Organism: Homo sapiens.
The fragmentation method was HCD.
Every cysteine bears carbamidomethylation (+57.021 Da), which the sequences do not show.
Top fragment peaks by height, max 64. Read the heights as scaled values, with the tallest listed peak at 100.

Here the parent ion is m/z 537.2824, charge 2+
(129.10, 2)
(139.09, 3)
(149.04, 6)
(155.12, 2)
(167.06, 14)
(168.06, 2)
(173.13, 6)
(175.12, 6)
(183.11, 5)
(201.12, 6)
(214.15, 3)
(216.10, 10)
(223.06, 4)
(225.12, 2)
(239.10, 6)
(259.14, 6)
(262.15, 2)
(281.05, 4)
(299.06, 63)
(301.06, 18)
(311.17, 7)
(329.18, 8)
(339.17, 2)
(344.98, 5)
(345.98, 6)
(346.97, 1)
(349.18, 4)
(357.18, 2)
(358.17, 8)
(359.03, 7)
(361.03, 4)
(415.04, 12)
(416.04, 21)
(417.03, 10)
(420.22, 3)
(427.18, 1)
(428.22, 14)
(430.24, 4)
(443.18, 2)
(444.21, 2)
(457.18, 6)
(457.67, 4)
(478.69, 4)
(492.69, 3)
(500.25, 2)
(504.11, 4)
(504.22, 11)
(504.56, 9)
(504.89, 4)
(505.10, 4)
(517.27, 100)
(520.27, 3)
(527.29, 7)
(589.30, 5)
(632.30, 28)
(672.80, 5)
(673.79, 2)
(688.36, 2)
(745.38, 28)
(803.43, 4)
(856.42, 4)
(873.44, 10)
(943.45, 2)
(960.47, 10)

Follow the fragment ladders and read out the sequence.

The precursor at m/z 537.2824, charge 2+, has a neutral mass of 1072.550 Da.

The y-ion series, read from the C-terminus, with a start of 19.018 (water plus a proton):
y1 175.12: +156.10 = R
y2 262.15: +87.03 = S
y3 349.18: +87.03 = S
y4 420.22: +71.04 = A
y5 517.27: +97.05 = P
y6 632.30: +115.03 = D
y7 745.38: +113.08 = L/I
y8 873.44: +128.06 = Q
y9 960.47: +87.03 = S
From the last y ion to the intact peptide (MH+): 113.09 = L/I

b ladder from the N-terminus, baseline proton = 1.007:
b2 201.12: +200.11 = possibly L/I + S, or T + V
b3 329.18: +128.06 = Q

With a calculated mass of 1072.551 Da, LSQLDPASSR is the matched peptide. The ladders do not distinguish L from I.

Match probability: 0.99
Marked peaks: {"517.27": "y5", "632.30": "y6", "745.38": "y7", "428.22": "y8-H2O^2", "960.47": "y9", "216.10": "internal-SQ", "873.44": "y8", "329.18": "b3", "311.17": "b3-H2O", "259.14": "y5^2", "173.13": "a2", "175.12": "y1", "201.12": "b2", "183.11": "b2-H2O", "856.42": "y8-NH3", "349.18": "y3", "420.22": "y4", "262.15": "y2", "500.25": "y5-NH3", "444.21": "internal-SQLD", "357.18": "internal-QLD", "943.45": "y9-NH3"}